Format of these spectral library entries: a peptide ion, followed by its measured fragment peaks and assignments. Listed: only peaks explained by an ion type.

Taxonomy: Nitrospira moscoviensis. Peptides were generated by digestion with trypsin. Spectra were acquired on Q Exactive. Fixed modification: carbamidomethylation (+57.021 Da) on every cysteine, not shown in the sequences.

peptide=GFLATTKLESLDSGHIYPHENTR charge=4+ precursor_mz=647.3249
> 205.096 404 b2
> 318.181 189 b3
> 328.658 115 y5++
> 377.186 187 y6++
> 519.248 169 y4
> 583.786 128 y9++
> 655.815 173 y11++
> 713.334 166 y12++
> 753.360 1000 y6
> 769.866 119 y13++
> 813.394 229 y14++
> 877.906 108 y15++
> 916.424 671 y7
> 1029.506 218 y8
Match confidence: confident

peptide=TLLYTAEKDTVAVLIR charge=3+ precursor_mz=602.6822
> 136.075 276 imm Y
> 143.117 116 internal VA-CO
> 158.091 40 y1-NH3
> 171.111 50 internal VA
> 173.091 91 internal TA
> 173.128 62 internal TV-CO
> 175.118 249 y1
> 187.143 1000 a2
> 199.180 47 internal LL-CO
> 201.121 45 internal TV
> 215.138 359 b2
> 227.174 51 internal LL
> 237.121 51 internal YT-CO
> 240.133 64 internal EK-H2O
> 247.105 62 internal YT-H2O
> 249.158 168 internal LY-CO
> 258.144 60 internal EK
> 265.117 30 internal YT
> 277.153 67 internal LY
> 284.198 34 internal AVL
> 288.201 43 y2
> 302.133 35 internal TAE
> 328.222 72 b3
> 401.287 95 y3
> 465.198 40 internal YTAE
> 500.354 73 y4
> 507.819 39 y9++
> 571.393 219 y5
> 607.858 69 y11++
> 658.381 107 y12++
> 670.456 57 y6
> 731.408 32 y13-NH3++
> 739.912 67 y13++
> 771.505 125 y7
> 787.449 30 y14-H2O++
> 796.451 81 y14++
> 886.529 281 y8
> 1014.627 112 y9
> 1143.664 83 y10
> 1214.703 57 y11
Match confidence: confident

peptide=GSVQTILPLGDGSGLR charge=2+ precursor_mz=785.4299
> 175.118 99 y1
> 187.106 68 internal SV
> 212.101 86 internal QT-H2O
> 215.138 48 internal TI
> 226.118 114 b3-H2O
> 228.132 96 internal VQ
> 230.112 55 internal QT
> 244.128 41 b3
> 311.169 38 internal VQT-H2O
> 325.186 70 internal QTI-H2O
> 329.180 39 internal VQT
> 343.198 28 internal QTI
> 383.190 31 internal PLGD
> 455.224 63 b5-H2O
> 472.247 25 y5-NH3
> 473.235 42 b5
> 489.275 368 y5
> 568.308 98 b6-H2O
> 661.328 65 y7
> 774.408 30 y8
> 853.451 39 y9-H2O
> 854.434 59 y9-NH3
> 871.458 1000 y9
> 966.525 25 y10-H2O
> 967.520 33 y10-NH3
> 984.542 529 y10
> 1097.628 177 y11
> 1198.677 109 y12
Match confidence: confident